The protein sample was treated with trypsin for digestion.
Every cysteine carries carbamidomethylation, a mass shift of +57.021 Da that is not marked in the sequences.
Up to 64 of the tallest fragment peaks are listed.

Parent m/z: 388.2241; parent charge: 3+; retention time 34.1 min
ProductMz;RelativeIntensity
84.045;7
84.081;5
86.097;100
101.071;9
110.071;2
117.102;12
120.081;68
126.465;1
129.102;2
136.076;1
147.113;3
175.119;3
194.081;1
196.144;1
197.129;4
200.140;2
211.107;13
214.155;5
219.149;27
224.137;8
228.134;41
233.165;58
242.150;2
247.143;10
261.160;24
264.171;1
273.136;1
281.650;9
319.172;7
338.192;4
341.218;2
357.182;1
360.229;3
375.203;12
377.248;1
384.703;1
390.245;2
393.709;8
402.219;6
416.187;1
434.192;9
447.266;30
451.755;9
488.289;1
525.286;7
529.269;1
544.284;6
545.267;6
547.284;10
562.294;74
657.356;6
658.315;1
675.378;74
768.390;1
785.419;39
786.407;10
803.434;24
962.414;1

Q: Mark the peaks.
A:
84.045: imm Q-NH3
84.081: imm K-NH3
86.097: imm L/I
101.071: imm Q
120.081: imm F
129.102: y1-H2O
147.113: y1
200.140: internal-VQ-CO
214.155: internal-QL-CO
219.149: internal-FV-CO
224.137: y4^2+
228.134: internal-VQ
233.165: a2
242.150: internal-QL
247.143: internal-FV
261.160: b2
273.136: y5-NH3^2+
281.650: y5^2+
338.192: y6^2+
341.218: internal-VQL
360.229: b3
375.203: internal-FVQ
390.245: y3
393.709: y7-NH3^2+
402.219: y7^2+
416.187: internal-N[+0.9840]GSR
447.266: y4
451.755: y8^2+
488.289: b4
525.286: y9^2+
544.284: y5-H2O
545.267: y5-NH3
562.294: y5
675.378: y6
785.419: y7-H2O
786.407: y7-NH3
803.434: y7

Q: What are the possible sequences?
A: LFVQLN[+0.9840]GSRK - 0.99

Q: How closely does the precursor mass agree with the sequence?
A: We calculate m/z 388.2241, so the error is -0.1 ppm.